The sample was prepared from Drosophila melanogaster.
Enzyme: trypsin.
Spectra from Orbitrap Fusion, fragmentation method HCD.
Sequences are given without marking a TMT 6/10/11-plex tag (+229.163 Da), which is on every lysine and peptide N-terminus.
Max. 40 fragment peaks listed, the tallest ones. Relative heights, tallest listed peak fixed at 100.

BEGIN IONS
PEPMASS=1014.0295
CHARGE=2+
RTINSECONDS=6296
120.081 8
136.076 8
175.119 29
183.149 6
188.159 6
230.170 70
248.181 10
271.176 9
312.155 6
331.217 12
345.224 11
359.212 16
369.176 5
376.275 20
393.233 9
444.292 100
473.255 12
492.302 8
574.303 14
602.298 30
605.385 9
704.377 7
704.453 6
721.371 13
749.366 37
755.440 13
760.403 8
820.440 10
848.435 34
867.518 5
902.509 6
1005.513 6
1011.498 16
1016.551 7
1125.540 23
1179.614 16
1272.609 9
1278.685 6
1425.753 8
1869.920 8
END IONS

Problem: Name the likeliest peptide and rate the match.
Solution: ENEFVYNFPVDGVIR (0.99)

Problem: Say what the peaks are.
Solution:
| m/z | ion |
|---|---|
| 175.12 | y(1) |
| 444.29 | y(4) |
| 755.44 | y(7) |
| 902.51 | y(8) |
| 1016.55 | y(9) |
| 1179.61 | y(10) |
| 1278.69 | y(11) |
| 1425.75 | y(12) |
| 359.21 | b(1) |
| 473.26 | b(2) |
| 602.30 | b(3) |
| 749.37 | b(4) |
| 848.44 | b(5) |
| 1011.50 | b(6) |
| 1125.54 | b(7) |
| 1272.61 | b(8) |
| 271.18 | y(2)-NH3 |
| 704.38 | y(12)-H2O^2+ |
| 331.22 | a(1) |
| 574.30 | a(3) |
| 721.37 | a(4) |
| 820.44 | a(5) |
| 1005.51 | precursor-NH3^2+ |
| 312.16 | internal-PVD |
| 369.18 | internal-PVDG |
| 120.08 | imm(F) |
| 136.08 | imm(Y) |
| 230.17 | whole tag |

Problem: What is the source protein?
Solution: GM14286p (Pdp, Q9W3Q1), residues 45 to 59.

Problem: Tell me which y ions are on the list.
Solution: y1, y4, y7, y8, y9, y10, y11 and y12.

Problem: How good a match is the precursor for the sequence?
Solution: Compared with the calculated m/z (1014.0254), the error amounts to +4.0 ppm.

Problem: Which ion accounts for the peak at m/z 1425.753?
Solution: m/z 1425.753 is labelled y(12), which refers to the last 12 residues (FVYNFPVDGVIR), charge 1+.